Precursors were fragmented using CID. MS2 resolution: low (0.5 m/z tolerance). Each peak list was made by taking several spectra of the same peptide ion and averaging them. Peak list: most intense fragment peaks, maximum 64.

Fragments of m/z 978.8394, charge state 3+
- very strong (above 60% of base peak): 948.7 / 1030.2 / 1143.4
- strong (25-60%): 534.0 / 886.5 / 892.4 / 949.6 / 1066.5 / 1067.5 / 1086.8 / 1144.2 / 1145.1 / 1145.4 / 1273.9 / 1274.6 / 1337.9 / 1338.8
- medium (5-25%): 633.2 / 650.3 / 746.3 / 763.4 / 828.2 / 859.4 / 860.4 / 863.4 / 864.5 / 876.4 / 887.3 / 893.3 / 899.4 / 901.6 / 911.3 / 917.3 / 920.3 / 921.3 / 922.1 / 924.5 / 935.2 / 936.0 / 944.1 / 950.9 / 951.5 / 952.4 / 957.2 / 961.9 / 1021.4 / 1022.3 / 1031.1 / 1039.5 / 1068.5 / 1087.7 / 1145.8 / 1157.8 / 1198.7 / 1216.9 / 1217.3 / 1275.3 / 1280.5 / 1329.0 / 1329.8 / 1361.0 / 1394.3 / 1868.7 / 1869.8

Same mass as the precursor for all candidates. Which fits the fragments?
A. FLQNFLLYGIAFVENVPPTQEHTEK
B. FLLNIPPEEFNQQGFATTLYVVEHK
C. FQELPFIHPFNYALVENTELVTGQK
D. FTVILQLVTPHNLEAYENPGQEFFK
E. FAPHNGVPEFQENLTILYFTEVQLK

A, which is FLQNFLLYGIAFVENVPPTQEHTEK. Matched b and y fragment ions: 20 for A, 4 for B, 8 for C, 3 for D and 6 for E.

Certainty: 99%
Peaks accounted for: {"1066.5": "y9", "534.0": "y9^2+", "828.2": "y14^2+", "863.4": "y15^2+", "920.3": "y16^2+", "948.7": "y17^2+", "1030.2": "y18^2+", "1086.8": "y19^2+", "1143.4": "y20^2+", "1216.9": "y21^2+", "1273.9": "y22^2+", "1337.9": "y23^2+", "892.4": "y23^3+", "1394.3": "y24^2+", "650.3": "b5", "763.4": "b6", "876.4": "b7", "1039.5": "b8", "1280.5": "b11", "935.2": "b16^2+", "951.5": "y8-18", "952.4": "y8-17", "746.3": "b6-17", "859.4": "b7-17", "860.4": "b7-17 iso1", "1067.5": "y9 iso1"}